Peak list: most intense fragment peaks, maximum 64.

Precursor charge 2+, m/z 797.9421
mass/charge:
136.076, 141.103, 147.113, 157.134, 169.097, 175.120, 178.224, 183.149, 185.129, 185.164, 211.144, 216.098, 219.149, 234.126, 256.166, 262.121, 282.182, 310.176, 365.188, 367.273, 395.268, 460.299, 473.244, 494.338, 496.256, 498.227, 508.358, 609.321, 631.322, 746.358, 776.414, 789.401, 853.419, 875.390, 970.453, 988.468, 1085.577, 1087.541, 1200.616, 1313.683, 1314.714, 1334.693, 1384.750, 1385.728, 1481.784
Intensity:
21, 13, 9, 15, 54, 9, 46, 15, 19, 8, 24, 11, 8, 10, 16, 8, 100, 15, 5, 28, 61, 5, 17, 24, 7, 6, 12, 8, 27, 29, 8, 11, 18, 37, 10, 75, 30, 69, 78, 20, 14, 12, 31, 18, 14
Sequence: IPAILVLEDGTYYK (prob. 99%)
Molecular formula: C76H119N15O22 | Precursor error: +2.7 ppm | Explained intensity: 71% | Bonds covered: 10 of 13 | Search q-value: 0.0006 | From protein: Carbamoyl phosphate synthase small chain (carA, M9PQV4) | Residues whose order the peaks leave open: E8-T11
Peaks accounted for: imm Y (136.076), int. PA-CO (141.103), y1 (147.113), int. AI-CO (157.134), int. PA (169.097), a2 (183.149), int. AI (185.129), b2 (211.144), b3 (282.182), y2 (310.176), a4 (367.273), b4 (395.268), y3 (473.244), int. PAILV (494.338), b5 (508.358), y7 (875.390), y8-H2O (970.453), y8 (988.468), y9 (1087.541), y10 (1200.616), y11 (1313.683), y12 (1384.750), y13 (1481.784)

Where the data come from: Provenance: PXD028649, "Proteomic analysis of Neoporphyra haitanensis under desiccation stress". The biological material was derived from Pyropia haitanensis. Freeze-dried thalli lysed in SDT buffer, acetone-precipitated, trypsin-digested, desalted; peptides fractionated and analysed by nano-LC (Easy-nLC 1200, PepMap C18) MS/MS on an Orbitrap Fusion Lumos; label-free quantification. Sample conditions: material: thalli; treatment: hydrated (control). For digestion, trypsin was used. Data were collected with HCD fragmentation on Orbitrap Fusion Lumos.